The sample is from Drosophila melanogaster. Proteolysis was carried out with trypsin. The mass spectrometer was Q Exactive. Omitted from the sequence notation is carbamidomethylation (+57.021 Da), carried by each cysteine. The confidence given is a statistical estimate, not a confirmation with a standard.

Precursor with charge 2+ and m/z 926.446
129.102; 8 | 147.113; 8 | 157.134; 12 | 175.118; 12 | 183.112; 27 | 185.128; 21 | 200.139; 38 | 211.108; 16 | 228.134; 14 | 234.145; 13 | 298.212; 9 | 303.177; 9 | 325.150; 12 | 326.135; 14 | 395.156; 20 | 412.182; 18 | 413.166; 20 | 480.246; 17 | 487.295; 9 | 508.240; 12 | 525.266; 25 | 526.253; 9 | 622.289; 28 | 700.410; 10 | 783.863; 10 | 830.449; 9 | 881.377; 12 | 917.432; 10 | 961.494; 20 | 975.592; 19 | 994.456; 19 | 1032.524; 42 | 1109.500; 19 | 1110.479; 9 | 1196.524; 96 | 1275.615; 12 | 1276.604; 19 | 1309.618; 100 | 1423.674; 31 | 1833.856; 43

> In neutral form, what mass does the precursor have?
Using (m/z − 1.00728) × 2, the mass is 1850.877 Da.

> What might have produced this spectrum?
QVDSIISDLCVCDLSK
Reliability: secure, 99%

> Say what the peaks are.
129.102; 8 y1-H2O | 147.113; 8 y1 | 157.134; 12 unknown | 175.118; 12 unknown | 183.112; 27 unknown | 185.128; 21 unknown | 200.139; 38 a2 | 211.108; 16 b2-NH3 | 228.134; 14 b2 | 234.145; 13 y2 | 298.212; 9 unknown | 303.177; 9 unknown | 325.150; 12 b3-H2O | 326.135; 14 b3-NH3 | 395.156; 20 unknown | 412.182; 18 b4-H2O | 413.166; 20 b4-NH3 | 480.246; 17 unknown | 487.295; 9 unknown | 508.240; 12 unknown | 525.266; 25 b5-H2O | 526.253; 9 b5-NH3 | 622.289; 28 y5 | 700.410; 10 unknown | 783.863; 10 unknown | 830.449; 9 unknown | 881.377; 12 y7 | 917.432; 10 precursor-H2O++ | 961.494; 20 unknown | 975.592; 19 unknown | 994.456; 19 y8 | 1032.524; 42 unknown | 1109.500; 19 y9 | 1110.479; 9 unknown | 1196.524; 96 y10 | 1275.615; 12 unknown | 1276.604; 19 unknown | 1309.618; 100 y11 | 1423.674; 31 unknown | 1833.856; 43 unknown

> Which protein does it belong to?
AT09290p (Rsbp15, Q9VGC1), residues 73 to 88.

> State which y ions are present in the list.
y1, y2, y5, y7, y8, y9, y10 and y11.

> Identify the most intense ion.
Ion: y11. m/z: 1309.618. Corresponds to the last 11 residues (ISDLCVCDLSK), charge 1+.